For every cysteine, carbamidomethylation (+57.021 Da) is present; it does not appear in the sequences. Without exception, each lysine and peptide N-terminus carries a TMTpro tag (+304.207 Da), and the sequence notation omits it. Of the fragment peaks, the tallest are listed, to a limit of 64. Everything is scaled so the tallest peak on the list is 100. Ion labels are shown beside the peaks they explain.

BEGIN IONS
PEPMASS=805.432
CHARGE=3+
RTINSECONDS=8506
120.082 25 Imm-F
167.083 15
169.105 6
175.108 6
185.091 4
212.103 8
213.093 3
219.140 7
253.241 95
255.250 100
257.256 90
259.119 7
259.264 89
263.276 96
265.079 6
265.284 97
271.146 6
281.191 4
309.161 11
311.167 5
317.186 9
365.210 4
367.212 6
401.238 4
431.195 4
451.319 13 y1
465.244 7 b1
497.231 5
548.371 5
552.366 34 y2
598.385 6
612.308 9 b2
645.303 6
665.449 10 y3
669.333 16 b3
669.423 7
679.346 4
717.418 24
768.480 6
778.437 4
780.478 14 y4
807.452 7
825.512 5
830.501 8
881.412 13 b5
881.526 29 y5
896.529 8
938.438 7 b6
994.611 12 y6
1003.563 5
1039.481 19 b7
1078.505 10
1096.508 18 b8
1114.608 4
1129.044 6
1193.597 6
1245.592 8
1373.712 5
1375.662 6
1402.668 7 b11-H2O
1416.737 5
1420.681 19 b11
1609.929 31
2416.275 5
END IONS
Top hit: CFGPDGTGPNILTDITK
Estimated confidence: confident
Share of listed intensity explained: 23% | Bond coverage: 13 of 16 | Observed mass: 2413.274 Da | Peptide ends: one end was not made by the enzyme | Stretches of unproven order: P4-D5, P9-I11

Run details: Species sampled: Cricetulus griseus. Sample details: run type: fraction series; strain: CHO-K1 GS; material: cells; extract: tryptic peptides, high pH reversed-phase fraction; fraction: fraction 3. Cleavage enzyme: trypsin. Instrument: timsTOF Pro.